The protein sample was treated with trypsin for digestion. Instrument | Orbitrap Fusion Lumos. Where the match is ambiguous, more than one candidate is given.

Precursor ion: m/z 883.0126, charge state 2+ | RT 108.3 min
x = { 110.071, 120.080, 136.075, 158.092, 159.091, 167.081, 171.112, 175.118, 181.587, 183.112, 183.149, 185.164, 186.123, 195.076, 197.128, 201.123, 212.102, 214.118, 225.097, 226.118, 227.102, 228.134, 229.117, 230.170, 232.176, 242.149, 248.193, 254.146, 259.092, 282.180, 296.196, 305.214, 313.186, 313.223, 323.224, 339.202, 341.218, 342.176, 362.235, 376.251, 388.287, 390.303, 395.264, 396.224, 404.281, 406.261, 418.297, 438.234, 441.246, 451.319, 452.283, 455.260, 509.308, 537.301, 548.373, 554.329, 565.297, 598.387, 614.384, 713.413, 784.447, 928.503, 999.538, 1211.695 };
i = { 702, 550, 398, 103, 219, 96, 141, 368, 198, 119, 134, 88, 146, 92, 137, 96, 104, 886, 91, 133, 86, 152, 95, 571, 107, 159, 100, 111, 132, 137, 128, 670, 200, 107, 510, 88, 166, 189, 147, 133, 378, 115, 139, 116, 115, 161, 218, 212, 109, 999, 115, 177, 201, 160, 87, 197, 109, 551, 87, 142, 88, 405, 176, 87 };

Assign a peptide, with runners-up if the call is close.
VNVAGLVLAGSADFK[TMTpro] (confidence 0.99)

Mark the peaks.
451.319,y1
598.387,y2
713.413,y3
784.447,y4
928.503,y6
999.538,y7
1211.695,y9
214.118,b2
313.186,b3
441.246,b5
554.329,b6
537.301,b6-17
186.123,a2
228.134,internal VAG
242.149,internal AGL
341.218,internal VAGL
342.176,internal NVAG
120.080,imm(F)
305.214,intact tag

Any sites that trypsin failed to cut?
There are none.